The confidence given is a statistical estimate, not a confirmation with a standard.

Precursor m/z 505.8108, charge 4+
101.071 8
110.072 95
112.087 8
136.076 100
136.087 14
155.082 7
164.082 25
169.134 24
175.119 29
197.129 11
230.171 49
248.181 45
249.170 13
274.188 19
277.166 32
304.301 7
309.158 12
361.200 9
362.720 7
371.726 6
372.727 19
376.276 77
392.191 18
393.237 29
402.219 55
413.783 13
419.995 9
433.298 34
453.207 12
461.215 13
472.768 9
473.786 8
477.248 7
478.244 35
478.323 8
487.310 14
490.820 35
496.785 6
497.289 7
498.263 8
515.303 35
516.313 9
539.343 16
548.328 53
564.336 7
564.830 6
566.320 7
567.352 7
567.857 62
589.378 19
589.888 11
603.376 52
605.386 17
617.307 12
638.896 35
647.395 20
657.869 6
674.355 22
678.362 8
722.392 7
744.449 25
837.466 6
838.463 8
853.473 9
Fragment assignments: 376.276 is y1, 433.298 is y2, 548.328 is y3, 647.395 is y4, 744.449 is y5, 372.727 is y5 2+, 413.783 is b4 2+, 490.820 is b6 2+, 539.343 is b7 2+, 567.857 is b8 2+, 603.376 is b9 2+, 638.896 is b10 2+, 309.158 is internal PGPG, 477.248 is internal PAPGPG, 230.171 is whole tag
Call: (+229.16)-AK(+229.16)PAPGPGAAPVDGK(+229.16)
Match probability: 0.99
Monoisotopic mass: 2019.2085 Da
Intensity explained: 36%
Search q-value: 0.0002
Source protein: U3 small nucleolar RNA-interacting protein 2 (Rrp9, F7EPW8)
Species: Rattus norvegicus
Order not shown by the fragments: A1-A4, P5-G6

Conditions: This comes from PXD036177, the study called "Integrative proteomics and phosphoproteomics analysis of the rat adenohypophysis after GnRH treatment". Taxon: Rattus norvegicus. Conditions of this sample: material: adenohypophysis; multiplexed conditions: negative control and GnRH (gonadorelin) treated. The peptides result from digestion with trypsin. Which instrument and fragmentation? Q Exactive HF and HCD.